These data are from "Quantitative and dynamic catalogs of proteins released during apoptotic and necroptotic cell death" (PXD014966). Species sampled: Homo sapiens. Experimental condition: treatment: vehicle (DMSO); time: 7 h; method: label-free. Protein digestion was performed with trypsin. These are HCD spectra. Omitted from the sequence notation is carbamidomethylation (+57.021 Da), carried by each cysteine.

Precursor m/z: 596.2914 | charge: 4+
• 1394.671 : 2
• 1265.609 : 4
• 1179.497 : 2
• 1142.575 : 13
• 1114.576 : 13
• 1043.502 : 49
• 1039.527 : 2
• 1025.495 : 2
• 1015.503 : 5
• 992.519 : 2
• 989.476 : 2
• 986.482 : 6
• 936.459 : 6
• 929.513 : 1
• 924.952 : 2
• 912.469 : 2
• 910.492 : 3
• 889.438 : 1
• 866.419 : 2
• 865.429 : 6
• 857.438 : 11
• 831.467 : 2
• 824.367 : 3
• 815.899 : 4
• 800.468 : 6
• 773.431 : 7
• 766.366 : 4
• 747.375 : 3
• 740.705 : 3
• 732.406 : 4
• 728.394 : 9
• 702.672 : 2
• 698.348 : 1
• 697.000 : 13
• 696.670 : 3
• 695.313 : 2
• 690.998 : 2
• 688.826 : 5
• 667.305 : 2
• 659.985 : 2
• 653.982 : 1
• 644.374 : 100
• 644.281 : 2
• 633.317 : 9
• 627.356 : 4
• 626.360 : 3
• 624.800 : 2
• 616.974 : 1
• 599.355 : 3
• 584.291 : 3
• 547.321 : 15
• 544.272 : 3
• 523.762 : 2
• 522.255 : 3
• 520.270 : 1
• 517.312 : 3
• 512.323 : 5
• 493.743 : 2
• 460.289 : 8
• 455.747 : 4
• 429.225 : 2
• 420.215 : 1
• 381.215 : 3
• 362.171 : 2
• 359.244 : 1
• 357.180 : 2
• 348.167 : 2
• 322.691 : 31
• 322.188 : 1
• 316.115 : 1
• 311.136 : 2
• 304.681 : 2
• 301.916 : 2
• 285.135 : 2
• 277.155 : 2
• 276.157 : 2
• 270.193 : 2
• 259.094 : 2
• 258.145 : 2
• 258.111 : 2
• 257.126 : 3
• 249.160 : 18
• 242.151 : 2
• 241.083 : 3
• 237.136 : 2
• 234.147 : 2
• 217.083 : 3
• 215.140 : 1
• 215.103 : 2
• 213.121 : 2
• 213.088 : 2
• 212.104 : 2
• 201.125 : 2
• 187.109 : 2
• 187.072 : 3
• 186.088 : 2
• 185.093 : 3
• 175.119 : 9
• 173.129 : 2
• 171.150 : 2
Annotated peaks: {"y1 +R": 175.119, "y4 +TLQ": 517.312, "y6 +QQ": 773.431, "y7 +H": 910.492, "y7(2+)": 455.747, "y8 +E": 1039.527, "y8(2+)": 520.270, "y10 +PE": 1265.609, "y10(2+)": 633.317, "y11 +E": 1394.671, "y12(2+) +V": 747.375, "y13(2+) +H": 815.899, "y13(3+)": 544.272, "y15(2+) +AF": 924.952, "y15(3+)": 616.974, "y16(2+) +E": 989.476, "y16(3+)": 659.985, "y17(3+) +Q": 702.672, "b2 +YL": 277.155, "y5-H2O": 627.356, "y10-NH3(2+)": 624.800, "y11-H2O(2+)": 688.826, "a2": 249.160}
Leading candidate: YLQEAFHVEPEEHQQTLQR
Posterior probability: 99%
Not ruled out: -
Modified residues: none
Calculated monoisotopic mass: 2381.1400 Da
Error: -1.5 ppm
Intensity explained: 18%
Protein: Protein unc-13 homolog D (UNC13D, Q70J99)
Position in protein: 84-102
Taxon: Homo sapiens
Precursor neutral mass: 2381.136 Da
Order not shown by the fragments: Y1-L2, A5-F6, P10-E11, T16-Q18
Another precursor seems to contribute: IRLESEEEGVPSTAIR, charge 3, m/z 595.98; its peaks: b2 270.193, y3 359.244, y4 460.289, b4 512.323, y5 547.321, b5 599.355, y6 644.374, b6 728.394, y8 800.468, b7 857.438, y9 929.513, b8 986.482, b9 1043.502, b10 1142.575